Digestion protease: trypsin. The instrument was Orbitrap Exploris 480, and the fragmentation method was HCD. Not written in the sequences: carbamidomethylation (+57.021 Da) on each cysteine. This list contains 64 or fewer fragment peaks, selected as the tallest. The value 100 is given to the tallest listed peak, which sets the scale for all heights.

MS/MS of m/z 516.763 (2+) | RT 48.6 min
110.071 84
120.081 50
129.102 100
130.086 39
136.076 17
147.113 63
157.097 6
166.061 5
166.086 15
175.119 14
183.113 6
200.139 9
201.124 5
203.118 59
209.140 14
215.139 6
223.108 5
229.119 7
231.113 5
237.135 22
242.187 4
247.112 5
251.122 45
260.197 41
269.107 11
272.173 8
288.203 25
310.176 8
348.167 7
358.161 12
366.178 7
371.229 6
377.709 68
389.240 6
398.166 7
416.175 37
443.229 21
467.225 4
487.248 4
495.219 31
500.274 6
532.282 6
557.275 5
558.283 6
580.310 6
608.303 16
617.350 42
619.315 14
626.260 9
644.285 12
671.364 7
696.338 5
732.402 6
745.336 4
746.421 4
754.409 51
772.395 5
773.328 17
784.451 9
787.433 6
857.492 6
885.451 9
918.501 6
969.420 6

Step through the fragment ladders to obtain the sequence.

The precursor sits at m/z 516.763 with charge 2+, so the neutral mass is 1031.511 Da.

y ions in order from the C-terminus, measured from water plus a proton (19.018):
y1 147.113: +128.095 = K
y2 260.197: +113.084 = L/I
y3 389.240: +129.043 = E
y5 617.350: +228.110 = a gap that fits D + L/I, or E + V, or M + P (order open)
y6 754.409: +137.059 = H
y7 885.451: +131.042 = M
Delta (MH+ - last y): 147.07 = F

The b ladder begins at 1.007 (a proton) and is read from the N-terminus:
b 416.175: +415.168 = an unassigned stretch
b 644.285: +228.110 = a gap that fits D + L/I, or E + V, or M + P (order open)
b 773.328: +129.043 = E
From the final b ion to the full peptide (MH+, water subtracted): 241.18 = a gap that fits K + L/I (order open)

These singly charged ions give only part of the sequence: FMH[gap 228.110]ELK. L = Leu or Ile.

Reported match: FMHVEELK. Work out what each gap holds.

228.110 Da is VE, whose residues add up to 228.111.
The whole peptide comes to 1031.511 Da, against 1031.511 measured.

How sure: 0.99
Interpreted peaks:
129.102	y1-H2O
110.071	H immonium
377.709	y6++
147.113	y1
754.409	y6
120.081	F immonium
251.122	a2
617.350	y5
260.197	y2
130.086	y1-NH3
416.175	b3
495.219	int. HVEE
237.135	int. HV
443.229	y7++
773.328	b6
209.140	int. HV-CO
644.285	b5
358.161	int. VEE
269.107	int. MH
885.451	y7
348.167	int. HVE-H2O
229.119	int. VE
398.166	b3-H2O
366.178	int. HVE
500.274	y4-H2O
371.229	y3-H2O
389.240	y3
201.124	int. VE-CO
242.187	y2-H2O
745.336	a6